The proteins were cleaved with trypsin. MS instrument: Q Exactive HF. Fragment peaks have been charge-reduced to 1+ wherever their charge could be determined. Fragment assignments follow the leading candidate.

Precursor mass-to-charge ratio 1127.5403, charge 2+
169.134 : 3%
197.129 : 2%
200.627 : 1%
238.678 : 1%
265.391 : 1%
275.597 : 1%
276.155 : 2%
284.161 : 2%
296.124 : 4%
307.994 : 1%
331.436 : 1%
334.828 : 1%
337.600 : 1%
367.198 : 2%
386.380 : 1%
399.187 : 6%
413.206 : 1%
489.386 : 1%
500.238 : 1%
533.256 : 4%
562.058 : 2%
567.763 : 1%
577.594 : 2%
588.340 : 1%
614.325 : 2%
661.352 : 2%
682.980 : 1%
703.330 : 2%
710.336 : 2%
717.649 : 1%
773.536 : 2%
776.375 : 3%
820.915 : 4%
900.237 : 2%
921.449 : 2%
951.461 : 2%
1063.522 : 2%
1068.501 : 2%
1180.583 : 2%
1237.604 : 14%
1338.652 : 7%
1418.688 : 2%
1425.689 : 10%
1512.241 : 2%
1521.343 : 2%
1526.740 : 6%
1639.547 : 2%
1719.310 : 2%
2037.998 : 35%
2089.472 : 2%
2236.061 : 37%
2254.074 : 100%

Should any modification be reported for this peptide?
Modifications to report: none.

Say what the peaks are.
276.155 -> y2; 533.256 -> y4; 661.352 -> y5; 776.375 -> y6; 1180.583 -> y9; 1237.604 -> y10; 1338.652 -> y11; 1425.689 -> y12; 1526.740 -> y13; 921.449 -> y16²⁺; 2037.998 -> y18; 413.206 -> b4; 500.238 -> b5; 296.124 -> b3-H2O; 710.336 -> b7-H2O; 2254.074 -> precursor; 284.161 -> SPV internal; 399.187 -> PVSD internal

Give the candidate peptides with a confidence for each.
ESPVSDLTSTGLYQDKQEEK
Confidence: very strong
Other candidates: none in contention

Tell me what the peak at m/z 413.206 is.
Identity of m/z 413.206: b4 - the first 4 residues (ESPV), charge 1+.

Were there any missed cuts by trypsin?
The peptide has 1, after K16.

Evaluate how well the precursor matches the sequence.
The deviation from the calculated m/z of 1127.5397 is +0.5 ppm.